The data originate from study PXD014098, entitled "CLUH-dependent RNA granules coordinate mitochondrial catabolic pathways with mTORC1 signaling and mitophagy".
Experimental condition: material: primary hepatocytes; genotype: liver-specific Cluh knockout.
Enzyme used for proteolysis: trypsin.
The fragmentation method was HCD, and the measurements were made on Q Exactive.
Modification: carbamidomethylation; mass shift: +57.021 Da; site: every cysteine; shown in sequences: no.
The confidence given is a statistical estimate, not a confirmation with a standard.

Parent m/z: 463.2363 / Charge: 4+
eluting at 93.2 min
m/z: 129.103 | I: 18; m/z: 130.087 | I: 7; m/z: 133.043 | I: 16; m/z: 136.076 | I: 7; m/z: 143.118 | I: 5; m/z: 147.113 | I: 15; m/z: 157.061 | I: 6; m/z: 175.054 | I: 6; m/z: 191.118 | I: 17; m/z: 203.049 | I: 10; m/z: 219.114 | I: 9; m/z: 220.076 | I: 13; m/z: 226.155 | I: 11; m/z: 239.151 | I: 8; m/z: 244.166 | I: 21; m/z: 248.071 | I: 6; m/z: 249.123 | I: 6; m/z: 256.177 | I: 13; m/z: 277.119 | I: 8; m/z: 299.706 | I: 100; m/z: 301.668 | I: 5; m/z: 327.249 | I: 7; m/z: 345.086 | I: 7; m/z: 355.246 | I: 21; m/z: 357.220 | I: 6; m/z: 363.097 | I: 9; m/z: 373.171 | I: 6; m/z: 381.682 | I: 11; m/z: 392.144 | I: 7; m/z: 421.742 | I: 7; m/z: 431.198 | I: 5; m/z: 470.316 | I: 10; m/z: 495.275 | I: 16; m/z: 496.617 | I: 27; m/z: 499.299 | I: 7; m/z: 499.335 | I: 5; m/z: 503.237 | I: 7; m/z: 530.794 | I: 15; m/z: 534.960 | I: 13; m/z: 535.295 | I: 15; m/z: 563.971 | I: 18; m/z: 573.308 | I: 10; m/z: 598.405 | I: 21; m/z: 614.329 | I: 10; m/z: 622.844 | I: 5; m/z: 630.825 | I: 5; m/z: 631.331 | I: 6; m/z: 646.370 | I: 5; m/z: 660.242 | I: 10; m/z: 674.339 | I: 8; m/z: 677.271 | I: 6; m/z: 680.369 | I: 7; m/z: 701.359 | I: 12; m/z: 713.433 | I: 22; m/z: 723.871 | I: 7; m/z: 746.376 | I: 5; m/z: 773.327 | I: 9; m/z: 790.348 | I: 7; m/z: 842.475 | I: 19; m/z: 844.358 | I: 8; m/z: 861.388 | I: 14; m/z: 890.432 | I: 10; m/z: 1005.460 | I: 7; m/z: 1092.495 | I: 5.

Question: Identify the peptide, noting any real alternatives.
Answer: CSDTRGIAFEDVRVPK (very strong)

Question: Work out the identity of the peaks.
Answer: 129.103 -> y1-H2O, 130.087 -> y1-NH3, 133.043 -> a1, 147.113 -> y1, 191.118 -> internal AF-CO, 219.114 -> internal AF, 220.076 -> a2, 226.155 -> y2-H2O, 244.166 -> y2, 248.071 -> b2, 249.123 -> internal FE-CO, 256.177 -> internal VR, 277.119 -> internal FE, 299.706 -> y5²⁺, 345.086 -> b3-H2O, 355.246 -> internal VRV, 357.220 -> y6²⁺, 363.097 -> b3, 392.144 -> internal FED, 421.742 -> y7²⁺, 431.198 -> b8²⁺, 495.275 -> y8²⁺, 496.617 -> y13³⁺, 499.335 -> y4, 503.237 -> b13³⁺, 530.794 -> y9²⁺, 534.960 -> y14³⁺, 535.295 -> y14³⁺ 13C, 563.971 -> y15³⁺, 598.405 -> y5, 660.242 -> b6-NH3, 677.271 -> b6, 713.433 -> y6, 773.327 -> b7-NH3, 790.348 -> b7, 842.475 -> y7, 844.358 -> b8-NH3, 861.388 -> b8

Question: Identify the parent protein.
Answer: Medium-chain specific acyl-CoA dehydrogenase, mitochondrial (Acadm, P45952), residues 244 to 259.

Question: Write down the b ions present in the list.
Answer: b2, b3, b6, b7, b8 and b13.

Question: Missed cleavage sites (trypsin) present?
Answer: 2, namely after R5 and R13.

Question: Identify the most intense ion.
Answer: m/z 299.706 is labelled y5²⁺, which refers to the last 5 residues (VRVPK), charge 2+.